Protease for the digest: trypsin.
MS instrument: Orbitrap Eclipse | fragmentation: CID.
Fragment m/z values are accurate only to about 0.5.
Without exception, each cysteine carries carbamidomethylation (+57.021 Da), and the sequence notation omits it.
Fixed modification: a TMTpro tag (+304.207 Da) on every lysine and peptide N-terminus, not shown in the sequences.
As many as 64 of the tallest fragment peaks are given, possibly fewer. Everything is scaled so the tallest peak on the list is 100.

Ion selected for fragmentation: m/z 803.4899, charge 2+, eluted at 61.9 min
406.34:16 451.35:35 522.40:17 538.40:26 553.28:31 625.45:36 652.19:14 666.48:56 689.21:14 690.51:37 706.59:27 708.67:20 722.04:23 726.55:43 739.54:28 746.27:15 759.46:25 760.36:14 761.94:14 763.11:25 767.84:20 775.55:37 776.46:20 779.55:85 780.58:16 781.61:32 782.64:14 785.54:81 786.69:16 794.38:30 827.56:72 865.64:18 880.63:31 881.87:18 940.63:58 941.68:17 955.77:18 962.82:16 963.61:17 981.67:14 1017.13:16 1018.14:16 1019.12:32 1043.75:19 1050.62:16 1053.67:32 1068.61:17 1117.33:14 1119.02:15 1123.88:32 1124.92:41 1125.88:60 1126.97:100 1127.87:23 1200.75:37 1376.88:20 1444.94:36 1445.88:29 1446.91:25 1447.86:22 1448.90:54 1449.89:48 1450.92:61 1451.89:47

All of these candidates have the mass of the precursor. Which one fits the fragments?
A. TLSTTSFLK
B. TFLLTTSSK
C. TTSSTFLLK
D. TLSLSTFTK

B - TFLLTTSSK. Matched fragment ions of the b and y series: 3 for A, 15 for B, 4 for C and 3 for D.

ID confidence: secure
Annotation: {"406.34": "b1+", "451.35": "y1+", "538.40": "y2+", "553.28": "b2+", "625.45": "y3+", "666.48": "b3+", "726.55": "y4+", "779.55": "b4+", "780.58": "b4+ iso1", "794.38": "p-H2O++", "827.56": "y5+", "880.63": "b5+", "940.63": "y6+", "941.68": "y6+ iso1", "963.61": "b6-H2O+", "981.67": "b6+", "1050.62": "b7-H2O+", "1053.67": "y7+", "1068.61": "b7+", "1200.75": "y8+"}